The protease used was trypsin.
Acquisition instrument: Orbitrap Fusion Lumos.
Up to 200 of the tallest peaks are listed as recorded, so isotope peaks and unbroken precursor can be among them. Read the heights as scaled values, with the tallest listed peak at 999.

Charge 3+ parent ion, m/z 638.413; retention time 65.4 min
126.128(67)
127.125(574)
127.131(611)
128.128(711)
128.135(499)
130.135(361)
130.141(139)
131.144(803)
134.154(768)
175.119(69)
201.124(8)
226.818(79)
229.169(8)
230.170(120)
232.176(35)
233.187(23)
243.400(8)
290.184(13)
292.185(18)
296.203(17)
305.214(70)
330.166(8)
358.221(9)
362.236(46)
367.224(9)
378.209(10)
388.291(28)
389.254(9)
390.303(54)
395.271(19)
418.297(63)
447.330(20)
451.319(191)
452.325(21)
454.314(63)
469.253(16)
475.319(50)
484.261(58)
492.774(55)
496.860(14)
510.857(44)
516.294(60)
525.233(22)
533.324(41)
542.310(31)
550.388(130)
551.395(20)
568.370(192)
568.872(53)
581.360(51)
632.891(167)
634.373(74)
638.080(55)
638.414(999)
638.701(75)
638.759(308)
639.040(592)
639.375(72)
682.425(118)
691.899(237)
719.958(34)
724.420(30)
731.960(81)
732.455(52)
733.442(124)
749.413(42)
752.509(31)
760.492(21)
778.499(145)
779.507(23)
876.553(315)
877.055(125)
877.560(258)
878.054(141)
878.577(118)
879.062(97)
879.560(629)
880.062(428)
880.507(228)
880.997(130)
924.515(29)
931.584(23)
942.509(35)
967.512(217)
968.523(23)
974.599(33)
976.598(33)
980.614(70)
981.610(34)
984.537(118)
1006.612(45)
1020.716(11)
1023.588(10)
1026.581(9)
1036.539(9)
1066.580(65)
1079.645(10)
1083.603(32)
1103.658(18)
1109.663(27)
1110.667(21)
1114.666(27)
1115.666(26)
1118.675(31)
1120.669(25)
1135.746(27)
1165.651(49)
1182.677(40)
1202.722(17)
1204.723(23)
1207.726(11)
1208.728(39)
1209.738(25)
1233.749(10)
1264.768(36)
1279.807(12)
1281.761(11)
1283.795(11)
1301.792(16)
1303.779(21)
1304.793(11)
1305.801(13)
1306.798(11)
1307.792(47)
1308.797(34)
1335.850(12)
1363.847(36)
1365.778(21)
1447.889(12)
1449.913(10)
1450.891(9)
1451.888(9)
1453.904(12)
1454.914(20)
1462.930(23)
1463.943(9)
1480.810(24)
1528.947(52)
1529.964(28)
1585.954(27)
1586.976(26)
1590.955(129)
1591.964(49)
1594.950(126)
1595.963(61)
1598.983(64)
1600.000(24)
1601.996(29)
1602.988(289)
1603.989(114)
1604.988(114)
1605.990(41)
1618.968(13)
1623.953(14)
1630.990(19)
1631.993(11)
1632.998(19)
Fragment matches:
451.319,y1
550.388,y2
778.499,y4
1006.612,y6
719.958,y7^2+
362.236,b1
475.319,b2
454.314,b3^2+
510.857,b4^2+
568.370,b5^2+
1264.768,b6
632.891,b6^2+
1363.847,b7
682.425,b7^2+
731.960,b8^2+
760.492,y4-H2O
447.330,a2
1335.850,a7
638.414,precursor^3+
305.214,tag ion
126.128,reporter
127.125,reporter
127.131,reporter
128.128,reporter
128.135,reporter
130.135,reporter
130.141,reporter
131.144,reporter
134.154,reporter
452.325,y1 13C
551.395,y2 13C
568.872,b5^2+ 13C
732.455,b8^2+ 13C
779.507,y4 13C
Sequence: (tmtpro)-GIK(tmtpro)IDEVVK(tmtpro)
Conf.: 99%
Alternative assignments: none in contention
Mods: a TMTpro tag on the N-terminus, a TMTpro tag on K3 and a TMTpro tag on K9
Elemental formula: C69[13C]21H156N14[15N]6O23
Intensity explained: 48%
Cleavages seen: 8 of 8
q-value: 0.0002
Precursor neutral mass: 1912.217 Da
Residues whose order the peaks leave open: none
Likely also present: (tmtpro)-LDTVVVPTNRPMIR (3+, m/z 639.04): y1 175.119, y4 516.294, b2 533.324, b3 634.373, b4 733.442, b6 931.584, y8 984.537, y9 1083.603, y10 1182.677